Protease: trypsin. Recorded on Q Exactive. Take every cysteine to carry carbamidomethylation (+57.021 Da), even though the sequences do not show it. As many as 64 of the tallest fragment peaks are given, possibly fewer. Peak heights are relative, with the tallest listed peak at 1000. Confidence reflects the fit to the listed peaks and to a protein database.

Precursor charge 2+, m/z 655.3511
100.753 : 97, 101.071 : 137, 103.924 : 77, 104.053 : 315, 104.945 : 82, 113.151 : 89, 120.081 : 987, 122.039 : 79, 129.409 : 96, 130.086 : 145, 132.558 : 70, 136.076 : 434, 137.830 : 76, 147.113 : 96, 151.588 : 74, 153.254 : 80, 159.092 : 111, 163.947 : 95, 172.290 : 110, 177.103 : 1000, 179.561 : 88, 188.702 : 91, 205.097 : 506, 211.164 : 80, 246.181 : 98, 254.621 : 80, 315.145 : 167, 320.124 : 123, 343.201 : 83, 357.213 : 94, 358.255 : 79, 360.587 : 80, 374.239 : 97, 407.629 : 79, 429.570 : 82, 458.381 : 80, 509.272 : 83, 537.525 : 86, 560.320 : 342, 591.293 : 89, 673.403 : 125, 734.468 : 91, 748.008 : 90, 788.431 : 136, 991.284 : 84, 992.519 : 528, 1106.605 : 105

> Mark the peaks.
147.113: y1, 246.181: y2, 374.239: y3, 560.320: y4, 673.403: y5, 788.431: y6, 992.519: y8, 205.097: b2, 130.086: y1-NH3, 357.213: y3-NH3, 177.103: a2, 315.145: internal WQ, 320.124: internal GFD, 101.071: immonium Q, 120.081: immonium F, 159.092: immonium W

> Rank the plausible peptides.
1. GFIGFDLWQVK	99%

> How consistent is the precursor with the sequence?
Computed m/z 655.3506, giving +0.8 ppm error.

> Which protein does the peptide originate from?
Calreticulin (crtA, A0A1Q9DF44, Symbiodinium microadriaticum), residues 304 to 314; it is shared, with other genes numbering 3.